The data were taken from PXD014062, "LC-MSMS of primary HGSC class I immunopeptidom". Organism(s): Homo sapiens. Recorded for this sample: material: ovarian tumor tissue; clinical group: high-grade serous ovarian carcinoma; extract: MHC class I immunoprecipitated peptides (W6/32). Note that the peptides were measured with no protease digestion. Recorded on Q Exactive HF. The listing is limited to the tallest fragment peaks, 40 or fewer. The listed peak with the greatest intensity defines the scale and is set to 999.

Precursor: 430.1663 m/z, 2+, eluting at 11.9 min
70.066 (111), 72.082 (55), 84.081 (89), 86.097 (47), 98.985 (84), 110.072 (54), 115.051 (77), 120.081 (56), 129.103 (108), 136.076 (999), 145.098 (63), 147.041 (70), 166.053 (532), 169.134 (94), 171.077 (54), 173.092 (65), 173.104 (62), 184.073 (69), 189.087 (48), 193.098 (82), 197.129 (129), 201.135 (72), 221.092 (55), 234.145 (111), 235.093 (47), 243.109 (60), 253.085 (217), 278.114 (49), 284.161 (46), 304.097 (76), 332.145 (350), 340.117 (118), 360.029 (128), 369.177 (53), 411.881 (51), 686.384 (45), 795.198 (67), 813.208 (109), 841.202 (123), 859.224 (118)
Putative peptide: GGYGGQSSM[Oxidation] (99%)
Modified residues: oxidation on M9
Calculated mass: 858.3178 Da
Error: +0.3 ppm
Matched intensity: 46%
Residues whose order the peaks leave open: G4-Q6
Peak identities: 115.051: b2, 136.076: imm(Y), 166.053: y1, 189.087: y2-CH4SO, 193.098: int. GY-CO, 221.092: int. GY, 243.109: int. GGQ, 253.085: y2, 278.114: b3, 340.117: y3